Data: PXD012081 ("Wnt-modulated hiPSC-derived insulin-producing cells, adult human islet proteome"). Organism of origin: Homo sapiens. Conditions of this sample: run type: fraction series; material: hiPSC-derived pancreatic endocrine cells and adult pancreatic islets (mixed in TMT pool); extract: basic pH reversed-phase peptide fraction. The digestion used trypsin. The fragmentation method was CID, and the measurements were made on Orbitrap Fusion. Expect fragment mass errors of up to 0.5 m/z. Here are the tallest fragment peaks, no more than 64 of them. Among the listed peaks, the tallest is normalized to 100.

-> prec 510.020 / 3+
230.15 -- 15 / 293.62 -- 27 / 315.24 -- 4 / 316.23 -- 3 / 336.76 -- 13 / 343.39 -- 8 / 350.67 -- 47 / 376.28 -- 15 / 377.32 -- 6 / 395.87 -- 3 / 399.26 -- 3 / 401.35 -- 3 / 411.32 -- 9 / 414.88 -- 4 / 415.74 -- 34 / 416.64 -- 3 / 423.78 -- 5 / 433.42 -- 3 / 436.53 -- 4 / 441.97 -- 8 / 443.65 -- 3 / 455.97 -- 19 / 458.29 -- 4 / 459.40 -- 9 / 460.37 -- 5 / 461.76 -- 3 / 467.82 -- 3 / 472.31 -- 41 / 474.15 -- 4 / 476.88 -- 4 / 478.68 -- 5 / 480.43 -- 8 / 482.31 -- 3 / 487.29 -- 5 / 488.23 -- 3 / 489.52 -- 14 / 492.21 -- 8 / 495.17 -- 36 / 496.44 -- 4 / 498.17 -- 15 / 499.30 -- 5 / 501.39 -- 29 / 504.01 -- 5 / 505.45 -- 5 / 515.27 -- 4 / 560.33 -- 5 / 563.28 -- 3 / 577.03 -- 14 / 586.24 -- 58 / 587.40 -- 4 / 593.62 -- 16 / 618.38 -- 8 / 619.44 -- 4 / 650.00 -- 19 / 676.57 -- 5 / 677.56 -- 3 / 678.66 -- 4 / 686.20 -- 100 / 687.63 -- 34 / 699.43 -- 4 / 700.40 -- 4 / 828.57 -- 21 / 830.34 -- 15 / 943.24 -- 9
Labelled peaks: b2(2+) at 350.67; y5 at 828.57; b4(2+) at 455.97; y6(2+) at 593.62; y1 at 376.28; b6(2+) at 577.03; b1 at 343.39; y3 at 618.38; y2 at 505.45; y2-H2O at 487.29; a1 at 315.24; y5(2+) at 414.88; y3 iso1 at 619.44
Proposed peptide: [+229.1629]-LK[+229.1629]PLLEK[+229.1629] (confidence 0.80)
Measured neutral mass: 1527.038 Da